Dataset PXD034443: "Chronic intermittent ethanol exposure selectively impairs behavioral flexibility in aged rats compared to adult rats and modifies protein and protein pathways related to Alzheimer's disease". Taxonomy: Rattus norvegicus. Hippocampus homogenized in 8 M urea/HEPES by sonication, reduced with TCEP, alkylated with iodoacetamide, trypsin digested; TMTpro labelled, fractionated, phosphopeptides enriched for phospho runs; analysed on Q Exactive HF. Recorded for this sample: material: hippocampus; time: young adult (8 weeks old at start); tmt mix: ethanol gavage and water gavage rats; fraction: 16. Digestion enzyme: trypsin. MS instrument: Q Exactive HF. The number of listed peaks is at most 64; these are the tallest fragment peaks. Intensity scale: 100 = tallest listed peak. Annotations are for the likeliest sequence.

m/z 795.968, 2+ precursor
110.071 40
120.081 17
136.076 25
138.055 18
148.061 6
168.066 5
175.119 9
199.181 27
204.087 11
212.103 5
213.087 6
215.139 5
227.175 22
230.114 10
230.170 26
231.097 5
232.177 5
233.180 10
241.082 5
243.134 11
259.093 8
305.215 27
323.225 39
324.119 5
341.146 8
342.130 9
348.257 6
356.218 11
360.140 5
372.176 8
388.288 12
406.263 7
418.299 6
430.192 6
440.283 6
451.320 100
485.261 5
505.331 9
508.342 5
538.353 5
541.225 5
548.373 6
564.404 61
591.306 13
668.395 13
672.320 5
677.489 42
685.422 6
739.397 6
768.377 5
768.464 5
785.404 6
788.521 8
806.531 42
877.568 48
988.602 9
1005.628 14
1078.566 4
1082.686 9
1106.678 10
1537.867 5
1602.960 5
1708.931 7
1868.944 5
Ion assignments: a2 (199.181), int. TQ-H2O (212.103), int. ET-H2O (213.087), int. LE-CO (215.139), b2 (227.175), int. TQ (230.114), int. ET (231.097), int. EE-H2O (241.082), int. LE (243.134), int. EE (259.093), tag ion (305.215), int. EET-H2O (342.130), b3 (356.218), int. EET (360.140), int. LEE (372.176), int. ETQA (430.192), y1 (451.320), b4 (485.261), y2 (564.404), y3 (677.489), b7-NH3 (768.377), b7 (785.404), y4-H2O (788.521), y4 (806.531), y5 (877.568), y6-NH3 (988.602), y6 (1005.628), y7 (1106.678)
Peptide matches: {"LLEETQAELLK[+304.2071]": "high, 99%"}
Intensity explained: 58%
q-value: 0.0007
Species: Rattus norvegicus
Neutral mass: 1589.921 Da
Residues the ladder does not order: none